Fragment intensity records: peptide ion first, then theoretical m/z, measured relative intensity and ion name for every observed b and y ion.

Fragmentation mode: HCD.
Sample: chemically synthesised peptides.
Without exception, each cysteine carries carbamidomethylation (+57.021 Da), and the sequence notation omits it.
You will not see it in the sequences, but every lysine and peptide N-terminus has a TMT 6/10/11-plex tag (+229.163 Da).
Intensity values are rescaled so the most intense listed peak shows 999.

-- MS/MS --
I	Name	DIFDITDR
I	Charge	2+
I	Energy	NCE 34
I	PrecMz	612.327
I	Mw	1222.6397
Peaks
- 1049.535 <360> (b7)
- 934.508 <60> (b6)
- 879.457 <190> (y7)
- 833.461 <170> (b5)
- 766.373 <100> (y6)
- 720.377 <999> (b4)
- 619.305 <60> (y5)
- 605.350 <110> (b3)
- 504.278 <779> (y4)
- 458.281 <150> (b2)
- 391.194 <40> (y3)
- 345.197 <290> (b1)
- 290.146 <40> (y2)
- 175.119 <859> (y1)

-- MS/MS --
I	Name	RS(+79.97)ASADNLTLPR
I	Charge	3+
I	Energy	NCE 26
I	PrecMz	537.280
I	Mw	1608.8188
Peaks
- 1057.564 <140> (y10)
- 986.527 <120> (y9)
- 899.495 <220> (y8)
- 828.457 <190> (y7)
- 713.430 <529> (y6)
- 669.834 <50> (b10²⁺)
- 599.388 <200> (y5)
- 562.769 <320> (b8²⁺)
- 506.227 <609> (b7²⁺)
- 486.303 <829> (y4)
- 449.205 <999> (b6²⁺)
- 391.692 <160> (b5²⁺)
- 386.271 <40> (b1)
- 385.256 <230> (y3)
- 356.173 <290> (b4²⁺)
- 312.657 <120> (b3²⁺)
- 300.197 <30> (y5²⁺)
- 277.138 <619> (b2²⁺)
- 272.172 <340> (y2)
- 193.639 <70> (b1²⁺)
- 175.119 <370> (y1)

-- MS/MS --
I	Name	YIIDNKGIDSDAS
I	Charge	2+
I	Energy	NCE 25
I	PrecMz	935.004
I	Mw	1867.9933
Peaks
- 1476.774 <20> (y12)
- 1363.690 <40> (y11)
- 1250.606 <40> (y10)
- 1135.579 <290> (y9)
- 1021.536 <30> (y8)
- 882.483 <300> (b12²⁺)
- 848.472 <30> (b5)
- 846.964 <999> (b11²⁺)
- 789.451 <70> (b10²⁺)
- 745.935 <969> (b9²⁺)
- 734.429 <559> (b4)
- 688.421 <150> (b8²⁺)
- 631.879 <30> (b7²⁺)
- 619.402 <120> (b3)
- 603.368 <80> (b6²⁺)
- 506.318 <130> (b2)
- 393.234 <150> (b1)